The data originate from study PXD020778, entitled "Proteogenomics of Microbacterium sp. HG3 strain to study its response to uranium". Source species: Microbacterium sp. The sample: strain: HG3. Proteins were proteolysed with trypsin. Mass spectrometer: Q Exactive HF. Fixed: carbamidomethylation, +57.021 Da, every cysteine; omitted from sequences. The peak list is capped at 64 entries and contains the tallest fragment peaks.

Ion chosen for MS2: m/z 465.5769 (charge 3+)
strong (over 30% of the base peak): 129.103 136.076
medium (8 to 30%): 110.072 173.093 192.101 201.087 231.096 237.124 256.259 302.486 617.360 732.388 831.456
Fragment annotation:
617.360 y6
732.388 y7
831.456 y8
129.103 y1-H2O
237.124 a2
173.093 int(EA-CO)
201.087 int(EA)
231.096 int(TE)
136.076 immonium Y
Assignment: YTEAVVDAEAKAK (high, 90%)
Formula: C61H99N15O22; Bond coverage: 3 of 12; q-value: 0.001